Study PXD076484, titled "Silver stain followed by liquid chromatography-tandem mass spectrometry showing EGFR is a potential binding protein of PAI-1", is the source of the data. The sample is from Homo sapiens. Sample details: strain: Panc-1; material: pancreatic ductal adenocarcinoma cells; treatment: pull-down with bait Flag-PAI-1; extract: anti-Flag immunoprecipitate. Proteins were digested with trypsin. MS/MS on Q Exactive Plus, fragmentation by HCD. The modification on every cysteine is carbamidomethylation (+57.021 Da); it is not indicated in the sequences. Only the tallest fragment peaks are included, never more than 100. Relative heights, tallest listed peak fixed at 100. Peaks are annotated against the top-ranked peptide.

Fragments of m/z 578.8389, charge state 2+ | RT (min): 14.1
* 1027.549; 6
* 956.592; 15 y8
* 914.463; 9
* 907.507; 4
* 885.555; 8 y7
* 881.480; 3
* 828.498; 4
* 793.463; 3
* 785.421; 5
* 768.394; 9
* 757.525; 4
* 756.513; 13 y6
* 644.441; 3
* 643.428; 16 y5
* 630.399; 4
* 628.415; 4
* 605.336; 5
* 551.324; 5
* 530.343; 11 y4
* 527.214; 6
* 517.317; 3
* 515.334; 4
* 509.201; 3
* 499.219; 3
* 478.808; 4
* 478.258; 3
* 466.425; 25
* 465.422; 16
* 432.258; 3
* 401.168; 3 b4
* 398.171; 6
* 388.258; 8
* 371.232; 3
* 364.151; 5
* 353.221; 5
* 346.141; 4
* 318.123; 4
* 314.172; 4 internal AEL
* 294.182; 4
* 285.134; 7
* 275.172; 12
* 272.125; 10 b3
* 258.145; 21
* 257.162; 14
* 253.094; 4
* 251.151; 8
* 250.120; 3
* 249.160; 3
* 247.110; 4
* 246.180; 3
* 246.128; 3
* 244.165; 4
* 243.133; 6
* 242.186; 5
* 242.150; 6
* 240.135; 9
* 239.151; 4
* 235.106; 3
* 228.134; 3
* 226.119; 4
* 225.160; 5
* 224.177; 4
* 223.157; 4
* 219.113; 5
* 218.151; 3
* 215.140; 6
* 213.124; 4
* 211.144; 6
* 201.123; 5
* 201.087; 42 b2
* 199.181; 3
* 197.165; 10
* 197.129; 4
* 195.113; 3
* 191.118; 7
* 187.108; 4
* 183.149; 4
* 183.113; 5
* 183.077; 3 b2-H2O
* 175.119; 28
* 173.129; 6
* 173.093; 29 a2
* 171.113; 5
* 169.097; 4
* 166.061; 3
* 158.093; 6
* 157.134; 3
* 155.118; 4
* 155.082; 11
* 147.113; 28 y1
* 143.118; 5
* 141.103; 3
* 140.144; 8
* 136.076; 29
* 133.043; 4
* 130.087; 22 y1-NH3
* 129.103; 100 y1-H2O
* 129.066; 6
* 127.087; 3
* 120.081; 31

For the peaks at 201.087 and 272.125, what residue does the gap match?
Here the gap is 71.038, a match for alanine (A) with its residue mass of 71.037.

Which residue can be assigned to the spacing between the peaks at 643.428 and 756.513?
Peak-to-peak difference 113.085; matches leucine or isoleucine (L/I), residue mass 113.084.

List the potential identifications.
AEAELLNLRK [firm, 99%]

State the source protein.
Transketolase (TKT, P29401), residues 93 to 102.

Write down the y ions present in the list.
y1, y4, y5, y6, y7 and y8.

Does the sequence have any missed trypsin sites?
1 left uncut: after R9.